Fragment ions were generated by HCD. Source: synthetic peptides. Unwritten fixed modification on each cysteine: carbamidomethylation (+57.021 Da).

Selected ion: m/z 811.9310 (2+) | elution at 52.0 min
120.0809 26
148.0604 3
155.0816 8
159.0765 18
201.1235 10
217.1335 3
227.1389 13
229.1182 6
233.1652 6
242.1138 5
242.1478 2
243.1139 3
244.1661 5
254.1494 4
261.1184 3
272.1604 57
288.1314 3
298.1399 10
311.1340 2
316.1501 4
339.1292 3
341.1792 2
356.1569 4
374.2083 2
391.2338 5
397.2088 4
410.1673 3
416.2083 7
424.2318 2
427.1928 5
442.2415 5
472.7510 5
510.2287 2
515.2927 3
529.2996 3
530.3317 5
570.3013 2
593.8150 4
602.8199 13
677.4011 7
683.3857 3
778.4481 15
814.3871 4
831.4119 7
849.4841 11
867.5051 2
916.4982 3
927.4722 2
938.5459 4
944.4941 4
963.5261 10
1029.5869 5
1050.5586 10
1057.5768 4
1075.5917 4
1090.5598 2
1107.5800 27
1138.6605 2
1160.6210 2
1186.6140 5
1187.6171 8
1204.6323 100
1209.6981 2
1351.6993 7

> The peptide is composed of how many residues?
Residues: 15.

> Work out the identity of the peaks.
y1 = 148.0604 | y4 = 530.3317 | y5 = 677.4011 | y6 = 778.4481 | y7 = 849.4841 | y8 = 963.5261 | y9 = 1050.5586 | y10 = 1107.5800 | y11 = 1204.6323 | y11²⁺ = 602.8199 | y12 = 1351.6993 | b2 = 159.0765 | b3 = 272.1604 | y10-NH3 = 1090.5598 | y11-H2O = 1186.6140 | y11-H2O²⁺ = 593.8150 | b3-H2O = 254.1494 | a3 = 244.1661 | internal-PG = 155.0816 | internal-PGS = 242.1138 | internal-PGSN = 356.1569 | internal-PGSNA = 427.1928 | imm F = 120.0809

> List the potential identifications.
TGLFPGSNATFRILE
Confidence: 99%
Other candidates: none found

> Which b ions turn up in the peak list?
b2 and b3.

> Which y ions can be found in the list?
y1, y4, y5, y6, y7, y8, y9, y10, y11 and y12.

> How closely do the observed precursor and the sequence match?
Taking 811.9305 as the calculated m/z, the error equals +0.6 ppm.

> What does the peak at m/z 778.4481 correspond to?
The signal at m/z 778.4481 corresponds to y6, namely the last 6 residues (TFRILE), charge 1+.